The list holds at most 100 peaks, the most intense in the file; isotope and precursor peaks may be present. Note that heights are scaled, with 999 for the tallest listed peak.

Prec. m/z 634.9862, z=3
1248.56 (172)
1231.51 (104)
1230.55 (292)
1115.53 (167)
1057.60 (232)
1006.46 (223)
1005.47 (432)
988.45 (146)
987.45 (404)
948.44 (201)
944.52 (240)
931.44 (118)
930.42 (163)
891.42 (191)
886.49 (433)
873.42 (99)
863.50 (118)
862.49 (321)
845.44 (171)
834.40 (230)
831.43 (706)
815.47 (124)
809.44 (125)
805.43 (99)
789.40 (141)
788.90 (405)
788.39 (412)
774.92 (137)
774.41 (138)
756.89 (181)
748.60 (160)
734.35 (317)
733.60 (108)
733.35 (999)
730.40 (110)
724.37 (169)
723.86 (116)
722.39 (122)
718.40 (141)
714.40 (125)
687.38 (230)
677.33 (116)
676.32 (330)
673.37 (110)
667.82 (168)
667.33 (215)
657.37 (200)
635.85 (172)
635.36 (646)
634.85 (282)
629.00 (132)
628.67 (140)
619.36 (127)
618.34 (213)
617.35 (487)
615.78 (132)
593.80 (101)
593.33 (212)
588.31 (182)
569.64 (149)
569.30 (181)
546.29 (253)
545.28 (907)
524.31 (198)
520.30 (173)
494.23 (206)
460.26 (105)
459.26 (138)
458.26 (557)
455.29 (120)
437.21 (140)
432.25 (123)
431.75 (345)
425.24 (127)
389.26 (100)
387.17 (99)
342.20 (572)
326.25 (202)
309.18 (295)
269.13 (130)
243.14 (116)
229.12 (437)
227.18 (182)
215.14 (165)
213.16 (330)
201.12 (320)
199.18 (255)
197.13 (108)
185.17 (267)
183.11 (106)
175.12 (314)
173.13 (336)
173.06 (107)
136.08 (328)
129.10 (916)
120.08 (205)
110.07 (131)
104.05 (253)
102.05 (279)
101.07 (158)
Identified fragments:
- 175.12: y1 +R
- 458.26: y3 +PW
- 545.28: y4 +S
- 676.32: y5 +M
- 733.35: y6 +G
- 834.40: y7 +T
- 891.42: y8 +G
- 948.44: y9 +G
- 1005.47: y10 +G
- 1248.56: y13 +DGA
- 229.12: b2 +LD
- 342.20: b3 +L
- 455.29: b4 +L
- 873.42: y8-H2O
- 437.21: y8-H2O 2+
- 930.42: y9-H2O
- 987.45: y10-H2O
- 494.23: y10-H2O 2+
- 1115.53: y12-H2O
- 1230.55: y13-H2O
- 1231.51: y13-NH3
- 615.78: y13-H2O 2+
- 809.44: b8-H2O
- 201.12: a2
- 104.05: imm M
- 459.26: y3 13C
- 546.29: y4 13C
- 677.33: y5 13C
- 734.35: y6 13C
- 988.45: y10-H2O 13C
- 1006.46: y10 13C
Sequence: LDLLTVDGAGGGTGMSPWR (confidence 0.99)
Mods: none
Formula: C82H131N23O27S
Calculated mass: 1901.9305 Da
Intensity explained: 38%
Bonds covered: 13 of 18
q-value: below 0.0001
Measured neutral mass: 1901.937 Da

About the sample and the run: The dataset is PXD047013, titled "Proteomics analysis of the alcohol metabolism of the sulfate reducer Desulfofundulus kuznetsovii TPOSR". The sample analysed here came from Desulfofundulus sp. TPOSR. Protease for the digest: trypsin. Which instrument and fragmentation? Orbitrap Exploris 480 and HCD.